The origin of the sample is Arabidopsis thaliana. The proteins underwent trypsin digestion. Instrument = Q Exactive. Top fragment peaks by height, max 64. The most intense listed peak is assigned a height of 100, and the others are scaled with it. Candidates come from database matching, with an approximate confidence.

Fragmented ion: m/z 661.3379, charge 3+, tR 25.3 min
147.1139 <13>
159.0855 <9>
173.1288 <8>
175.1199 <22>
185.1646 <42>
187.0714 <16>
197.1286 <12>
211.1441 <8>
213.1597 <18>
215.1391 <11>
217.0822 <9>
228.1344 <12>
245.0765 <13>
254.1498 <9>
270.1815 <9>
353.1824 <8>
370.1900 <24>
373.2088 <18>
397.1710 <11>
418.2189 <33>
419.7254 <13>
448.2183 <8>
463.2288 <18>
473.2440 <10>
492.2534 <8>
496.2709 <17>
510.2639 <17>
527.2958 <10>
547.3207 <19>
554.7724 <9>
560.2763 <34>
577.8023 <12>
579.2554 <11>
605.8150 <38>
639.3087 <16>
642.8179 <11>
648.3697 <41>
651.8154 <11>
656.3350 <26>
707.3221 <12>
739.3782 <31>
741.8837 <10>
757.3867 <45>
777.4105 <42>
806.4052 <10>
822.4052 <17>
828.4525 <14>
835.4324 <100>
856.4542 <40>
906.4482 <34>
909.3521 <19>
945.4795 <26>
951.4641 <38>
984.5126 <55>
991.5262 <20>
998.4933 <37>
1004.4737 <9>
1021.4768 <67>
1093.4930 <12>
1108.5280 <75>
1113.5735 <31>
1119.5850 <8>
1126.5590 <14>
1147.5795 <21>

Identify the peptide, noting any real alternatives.
  RELQETVQYPVEHPEK	99%

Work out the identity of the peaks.
835.4324 (y7); 1108.5280 (y9-H2O); 984.5126 (b8); 757.3867 (b6); 856.4542 (b7); 998.4933 (y8); 418.2189 (y7²⁺); 739.3782 (b6-H2O); 656.3350 (b5); 370.1900 (b6-H2O²⁺); 1147.5795 (b9); 463.2288 (int(PVEH)); 373.2088 (y3); 510.2639 (y4); 639.3087 (y5); 1126.5590 (y9); 147.1139 (y1); 419.7254 (b7-H2O²⁺); 228.1344 (int(VQ)); 197.1286 (int(PV)); 527.2958 (b4); 554.7724 (y9-H2O²⁺); 492.2534 (y4-H2O); 1119.5850 (a9)

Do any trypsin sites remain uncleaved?
After R1; 1 in total.

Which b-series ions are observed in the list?
b4, b5, b6, b7, b8 and b9.

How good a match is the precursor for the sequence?
The deviation from the calculated m/z of 661.3374 is +0.7 ppm.